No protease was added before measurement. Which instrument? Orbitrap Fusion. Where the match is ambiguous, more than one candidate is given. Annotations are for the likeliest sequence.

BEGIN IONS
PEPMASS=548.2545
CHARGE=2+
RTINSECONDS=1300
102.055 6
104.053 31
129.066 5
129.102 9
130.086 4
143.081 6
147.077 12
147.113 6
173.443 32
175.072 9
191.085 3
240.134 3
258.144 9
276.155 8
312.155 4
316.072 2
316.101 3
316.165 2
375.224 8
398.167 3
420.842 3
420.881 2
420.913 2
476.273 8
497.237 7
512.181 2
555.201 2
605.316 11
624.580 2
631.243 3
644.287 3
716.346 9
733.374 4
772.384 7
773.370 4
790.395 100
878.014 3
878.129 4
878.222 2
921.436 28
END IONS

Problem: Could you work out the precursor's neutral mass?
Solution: 1094.494 Da, i.e. (m/z − 1.00728) × 2.

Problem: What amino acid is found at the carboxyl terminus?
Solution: Lysine [K].

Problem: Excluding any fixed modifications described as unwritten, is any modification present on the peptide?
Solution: No, nothing to report.

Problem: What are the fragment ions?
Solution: 147.113 y1 +K | 276.155 y2 +E | 375.224 y3 +V | 476.273 y4 +T | 605.316 y5 +E | 733.374 y6 +Q | 790.395 y7 +G | 921.436 y8 +M | 175.072 b2 +SS | 129.102 y1-H2O | 130.086 y1-NH3 | 258.144 y2-H2O | 716.346 y6-NH3 | 772.384 y7-H2O | 773.370 y7-NH3 | 147.077 a2 | 102.055 immonium E | 104.053 immonium M

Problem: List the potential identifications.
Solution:
- SSMGQETVEK: 99%

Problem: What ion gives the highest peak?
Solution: The peak at m/z 790.395 is assigned to y7, which represents the last 7 residues (GQETVEK), charge 1+.

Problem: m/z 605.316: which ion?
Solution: What appears at m/z 605.316 is y5, namely the last 5 residues (ETVEK), charge 1+.

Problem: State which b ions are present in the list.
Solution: b2.

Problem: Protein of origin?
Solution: COMM domain-containing protein 10 (COMMD10, Q9Y6G5), residues 114 to 123.